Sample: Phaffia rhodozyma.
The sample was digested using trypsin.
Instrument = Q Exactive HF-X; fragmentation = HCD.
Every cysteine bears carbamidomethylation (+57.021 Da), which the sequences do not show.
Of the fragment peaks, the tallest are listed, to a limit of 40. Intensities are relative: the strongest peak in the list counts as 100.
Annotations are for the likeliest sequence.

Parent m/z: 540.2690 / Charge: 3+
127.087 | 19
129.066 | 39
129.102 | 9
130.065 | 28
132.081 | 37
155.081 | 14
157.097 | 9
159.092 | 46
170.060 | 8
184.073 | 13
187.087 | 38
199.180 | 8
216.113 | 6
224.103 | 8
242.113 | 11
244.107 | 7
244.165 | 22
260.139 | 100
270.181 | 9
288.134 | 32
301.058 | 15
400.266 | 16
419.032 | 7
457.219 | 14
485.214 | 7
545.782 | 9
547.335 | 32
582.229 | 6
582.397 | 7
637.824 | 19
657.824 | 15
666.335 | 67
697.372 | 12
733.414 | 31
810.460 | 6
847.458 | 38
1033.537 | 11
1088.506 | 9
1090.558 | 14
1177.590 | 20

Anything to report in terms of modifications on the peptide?
None.

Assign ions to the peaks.
y2 +PK = 244.165, y3 +R = 400.266, y4 +F = 547.335, y5 +W = 733.414, y6 +N = 847.458, y7 +W = 1033.537, y8 +G = 1090.558, y8 2+ = 545.782, y9 +S = 1177.590, y10 2+ +P = 637.824, y11 2+ +G = 666.335, b2 +TW = 288.134, y1-H2O = 129.102, y11-NH3 2+ = 657.824, a2 = 260.139, int GP-CO = 127.087, int GP = 155.081, int WG-CO = 216.113, int GPS-H2O = 224.103, int GPS = 242.113, int WG = 244.107, imm(W) = 159.092

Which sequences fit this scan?
TWGPSGWNWFRPK (secure)

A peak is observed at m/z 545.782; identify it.
The ion y8 2+ accounts for m/z 545.782: the last 8 residues (GWNWFRPK), charge 2+.